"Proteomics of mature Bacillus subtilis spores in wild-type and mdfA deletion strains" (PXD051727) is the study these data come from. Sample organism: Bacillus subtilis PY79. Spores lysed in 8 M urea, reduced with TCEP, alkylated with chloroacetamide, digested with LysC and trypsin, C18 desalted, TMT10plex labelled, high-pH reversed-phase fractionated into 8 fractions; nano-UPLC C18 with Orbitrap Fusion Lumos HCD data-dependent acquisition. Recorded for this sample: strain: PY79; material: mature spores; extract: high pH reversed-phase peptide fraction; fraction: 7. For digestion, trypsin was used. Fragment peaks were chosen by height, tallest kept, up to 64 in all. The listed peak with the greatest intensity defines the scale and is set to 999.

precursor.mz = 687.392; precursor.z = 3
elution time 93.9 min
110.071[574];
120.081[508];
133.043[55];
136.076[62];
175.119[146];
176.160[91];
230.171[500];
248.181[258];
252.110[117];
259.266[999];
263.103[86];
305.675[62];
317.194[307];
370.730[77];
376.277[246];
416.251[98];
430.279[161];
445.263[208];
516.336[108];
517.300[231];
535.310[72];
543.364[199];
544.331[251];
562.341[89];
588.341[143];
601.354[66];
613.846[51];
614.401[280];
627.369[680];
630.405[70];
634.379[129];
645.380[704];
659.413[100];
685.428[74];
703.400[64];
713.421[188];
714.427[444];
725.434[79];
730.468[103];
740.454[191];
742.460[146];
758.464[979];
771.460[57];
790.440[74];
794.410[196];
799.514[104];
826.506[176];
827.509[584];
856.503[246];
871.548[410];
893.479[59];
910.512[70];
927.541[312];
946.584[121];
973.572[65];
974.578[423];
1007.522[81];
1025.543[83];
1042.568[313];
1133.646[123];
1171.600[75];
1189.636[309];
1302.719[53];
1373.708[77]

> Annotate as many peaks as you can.
175.119 y1
317.194 y3
430.279 y4
543.364 y5
614.401 y6
742.460 y7
856.503 y8
927.541 y9
1042.568 y10
1189.636 y11
1302.719 y12
445.263 b2
544.331 b3
645.380 b4
758.464 b5
871.548 b6
1133.646 b8
725.434 y7-17
910.512 y9-17
1025.543 y10-17
627.369 b4-18
740.454 b5-18
516.336 a3
730.468 a5
263.103 int FN[+0.9840]
120.081 immonium F
230.171 intact tag

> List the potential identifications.
[+229.1629]-TNVTLIFN[+0.9840]ANQALLAAR
Conf.: near certain

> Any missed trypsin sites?
Zero.

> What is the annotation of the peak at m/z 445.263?
m/z 445.263 is assigned as b2, that is, the first 2 residues (TN), charge 1+.

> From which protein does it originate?
Transaldolase (tal, P19669), residues 105 to 121.